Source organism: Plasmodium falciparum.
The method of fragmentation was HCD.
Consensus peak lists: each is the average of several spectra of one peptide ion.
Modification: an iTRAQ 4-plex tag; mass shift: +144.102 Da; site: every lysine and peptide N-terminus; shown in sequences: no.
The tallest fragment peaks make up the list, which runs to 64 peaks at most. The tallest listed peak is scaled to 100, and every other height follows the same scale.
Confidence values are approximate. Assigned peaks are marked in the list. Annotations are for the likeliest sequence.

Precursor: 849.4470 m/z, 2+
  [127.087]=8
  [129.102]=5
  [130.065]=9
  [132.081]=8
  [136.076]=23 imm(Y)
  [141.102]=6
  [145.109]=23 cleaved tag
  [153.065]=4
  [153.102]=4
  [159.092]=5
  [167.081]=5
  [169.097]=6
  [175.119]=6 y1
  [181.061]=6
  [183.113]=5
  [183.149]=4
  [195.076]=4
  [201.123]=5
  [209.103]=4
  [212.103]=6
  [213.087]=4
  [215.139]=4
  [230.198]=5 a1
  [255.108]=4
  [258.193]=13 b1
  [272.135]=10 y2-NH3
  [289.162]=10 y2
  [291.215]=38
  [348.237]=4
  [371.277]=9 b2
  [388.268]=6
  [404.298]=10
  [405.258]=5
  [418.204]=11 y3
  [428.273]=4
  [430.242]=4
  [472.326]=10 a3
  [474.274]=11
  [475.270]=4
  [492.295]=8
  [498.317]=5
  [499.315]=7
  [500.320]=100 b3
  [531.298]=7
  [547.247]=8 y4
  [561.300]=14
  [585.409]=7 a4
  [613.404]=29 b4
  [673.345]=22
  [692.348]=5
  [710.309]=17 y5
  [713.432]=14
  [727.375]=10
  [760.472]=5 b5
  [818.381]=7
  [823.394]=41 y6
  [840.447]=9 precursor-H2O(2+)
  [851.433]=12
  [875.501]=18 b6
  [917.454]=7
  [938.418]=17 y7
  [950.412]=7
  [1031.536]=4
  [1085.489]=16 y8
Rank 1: LIEIFDIYEENR 99%
Elemental formula: C75[13C]3H120N17[15N]O24; Theoretical neutral mass: 1696.8794 Da; Bond coverage: 11 of 11; Stretches of unproven order: none